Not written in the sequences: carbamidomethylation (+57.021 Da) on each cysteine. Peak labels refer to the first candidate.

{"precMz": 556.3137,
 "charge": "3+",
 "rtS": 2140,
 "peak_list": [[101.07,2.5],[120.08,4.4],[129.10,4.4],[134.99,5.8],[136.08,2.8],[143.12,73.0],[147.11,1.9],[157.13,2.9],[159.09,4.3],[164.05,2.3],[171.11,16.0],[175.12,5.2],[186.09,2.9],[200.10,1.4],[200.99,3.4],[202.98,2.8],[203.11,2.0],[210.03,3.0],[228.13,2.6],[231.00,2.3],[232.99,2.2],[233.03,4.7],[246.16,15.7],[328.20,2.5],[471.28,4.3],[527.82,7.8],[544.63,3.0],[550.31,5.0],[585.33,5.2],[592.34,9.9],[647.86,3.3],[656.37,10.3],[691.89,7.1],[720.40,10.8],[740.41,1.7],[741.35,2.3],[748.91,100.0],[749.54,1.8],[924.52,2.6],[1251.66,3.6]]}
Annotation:
- y1, 175.12
- y2, 246.16
- y5, 585.33
- y8++, 471.28
- y9++, 527.82
- y10++, 592.34
- y11++, 656.37
- y12++, 691.89
- y13++, 720.40
- y14++, 748.91
- b2, 171.11
- b3, 228.13
- y8-NH3, 924.52
- y11-NH3++, 647.86
- y14-NH3++, 740.41
- a2, 143.12
- precursor-H2O+++, 550.31
- internal-GGA, 186.09
- internal-AQ, 200.10
- Imm-Q, 101.07
Proposed sequence: GIGGAQELSLRPLEAR, confident, 99%
Modified residues: none; Molecular formula: C71H123N23O23; Calculated monoisotopic mass: 1665.9162 Da; Explained intensity: 82%; Backbone bonds with an ion: 10 of 15; Protein's organism: Homo sapiens; Stretches of unproven order: G1-I2, S9-R11, P12-E14

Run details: In terms of species, the sample is from Homo sapiens. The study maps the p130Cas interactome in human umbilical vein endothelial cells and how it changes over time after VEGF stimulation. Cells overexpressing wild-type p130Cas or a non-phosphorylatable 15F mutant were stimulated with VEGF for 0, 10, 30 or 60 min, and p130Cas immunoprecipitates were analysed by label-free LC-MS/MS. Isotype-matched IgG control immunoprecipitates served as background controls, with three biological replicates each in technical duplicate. Experimental condition: strain: HUVEC; material: endothelial cell lysate immunoprecipitate; genotype: p130Cas 15F mutant overexpression; treatment: VEGF; time: 30 min; extract: p130Cas IP; method: nanoLC-MS/MS Q Exactive, label-free DDA. The fragments were produced by HCD.